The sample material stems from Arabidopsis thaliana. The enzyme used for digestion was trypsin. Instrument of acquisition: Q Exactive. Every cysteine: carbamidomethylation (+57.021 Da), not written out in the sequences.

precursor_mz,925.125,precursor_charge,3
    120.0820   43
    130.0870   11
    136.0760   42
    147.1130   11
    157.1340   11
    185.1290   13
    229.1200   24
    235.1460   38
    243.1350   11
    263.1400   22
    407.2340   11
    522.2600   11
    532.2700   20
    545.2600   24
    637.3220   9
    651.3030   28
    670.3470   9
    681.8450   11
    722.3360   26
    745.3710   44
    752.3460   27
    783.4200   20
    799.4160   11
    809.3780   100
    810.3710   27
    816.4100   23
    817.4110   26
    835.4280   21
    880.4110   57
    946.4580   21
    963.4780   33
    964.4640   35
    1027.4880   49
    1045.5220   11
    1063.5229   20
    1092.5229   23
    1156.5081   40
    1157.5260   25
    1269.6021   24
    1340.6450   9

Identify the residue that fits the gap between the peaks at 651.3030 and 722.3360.
gap=71.0330; residue=alanine (A); residue mass=71.0371

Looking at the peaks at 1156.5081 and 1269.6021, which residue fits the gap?
It works out to 113.0940, which fits leucine or isoleucine (L/I) (residue mass 113.0841).

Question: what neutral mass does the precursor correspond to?
The value is 2772.353 Da, the product of (m/z − 1.00728) and 3.

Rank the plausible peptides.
{"VYTESAAIEVLDAAALEFAGTEDM[Oxidation]IK": "confident"}

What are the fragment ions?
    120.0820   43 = F immonium
    130.0870   11 = y1-NH3
    136.0760   42 = Y immonium
    147.1130   11 = y1
    157.1340   11 = internal-AI-CO
    185.1290   13 = internal-AI
    229.1200   24 = internal-EV
    235.1460   38 = a2
    243.1350   11 = internal-IE
    263.1400   22 = b2
    407.2340   11 = y3
    522.2600   11 = y4
    532.2700   20 = unknown
    545.2600   24 = unknown
    637.3220   9 = unknown
    651.3030   28 = b6
    670.3470   9 = unknown
    681.8450   11 = unknown
    722.3360   26 = b7
    745.3710   44 = y7-CH4SO
    752.3460   27 = y6
    783.4200   20 = unknown
    799.4160   11 = unknown
    809.3780   100 = y7
    810.3710   27 = unknown
    816.4100   23 = y8-CH4SO
    817.4110   26 = b8-H2O
    835.4280   21 = b8
    880.4110   57 = y8
    946.4580   21 = b9-H2O
    963.4780   33 = y9-CH4SO
    964.4640   35 = b9
    1027.4880   49 = y9
    1045.5220   11 = b10-H2O
    1063.5229   20 = b10
    1092.5229   23 = y10-CH4SO
    1156.5081   40 = y10
    1157.5260   25 = unknown
    1269.6021   24 = y11
    1340.6450   9 = y12

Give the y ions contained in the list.
y1, y3, y4, y6, y7, y8, y9, y10, y11 and y12.